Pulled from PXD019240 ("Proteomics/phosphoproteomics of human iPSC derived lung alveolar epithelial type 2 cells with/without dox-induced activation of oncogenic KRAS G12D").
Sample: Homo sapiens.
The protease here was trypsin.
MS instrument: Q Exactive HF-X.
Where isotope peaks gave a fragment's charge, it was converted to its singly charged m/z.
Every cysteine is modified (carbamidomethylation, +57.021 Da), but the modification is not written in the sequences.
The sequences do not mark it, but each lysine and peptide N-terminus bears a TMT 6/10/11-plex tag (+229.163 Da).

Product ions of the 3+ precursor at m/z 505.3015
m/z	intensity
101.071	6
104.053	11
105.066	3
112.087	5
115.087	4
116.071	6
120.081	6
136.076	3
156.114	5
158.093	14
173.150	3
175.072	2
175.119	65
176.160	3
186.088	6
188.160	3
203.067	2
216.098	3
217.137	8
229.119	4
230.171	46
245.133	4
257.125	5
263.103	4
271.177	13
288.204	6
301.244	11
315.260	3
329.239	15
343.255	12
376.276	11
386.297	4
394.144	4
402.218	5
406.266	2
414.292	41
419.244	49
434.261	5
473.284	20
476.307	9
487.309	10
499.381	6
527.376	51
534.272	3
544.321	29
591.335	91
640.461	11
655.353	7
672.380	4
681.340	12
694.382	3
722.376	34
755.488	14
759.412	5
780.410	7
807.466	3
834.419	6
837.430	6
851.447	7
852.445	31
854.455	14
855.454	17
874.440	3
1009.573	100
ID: LAILDSQAGQIR
Conf.: confident, 99%
Close rivals: nothing close
Formula: C63[13C]4H117N18[15N]O20 | Calculated monoisotopic mass: 1512.8827 Da | Error: -0.0 ppm | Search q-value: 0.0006 | Protein's organism: Homo sapiens | Neutral mass: 1512.883 Da | Residues whose order the peaks leave open: G9-Q10
What each peak is:
101.071	6	Q immonium
104.053	11	none
105.066	3	none
112.087	5	R-NH3 immonium
115.087	4	none
116.071	6	none
120.081	6	none
136.076	3	none
156.114	5	none
158.093	14	y1-NH3+
173.150	3	none
175.072	2	none
175.119	65	y1+
176.160	3	none
186.088	6	none
188.160	3	none
203.067	2	none
216.098	3	none
217.137	8	none
229.119	4	none
230.171	46	tag ion
245.133	4	none
257.125	5	internal-QAG
263.103	4	none
271.177	13	y2-NH3+
288.204	6	y2+
301.244	11	none
315.260	3	a1+
329.239	15	none
343.255	12	b1+
376.276	11	none
386.297	4	a2+
394.144	4	none
402.218	5	none
406.266	2	none
414.292	41	b2+
419.244	49	none
434.261	5	none
473.284	20	y4+
476.307	9	none
487.309	10	none
499.381	6	a3+
527.376	51	b3+
534.272	3	none
544.321	29	y5+
591.335	91	none
640.461	11	b4+
655.353	7	y6-NH3+
672.380	4	y6+
681.340	12	none
694.382	3	none
722.376	34	none
755.488	14	b5+
759.412	5	y7+
780.410	7	none
807.466	3	none
834.419	6	none
837.430	6	none
851.447	7	none
852.445	31	none
854.455	14	none
855.454	17	none
874.440	3	y8+
1009.573	100	none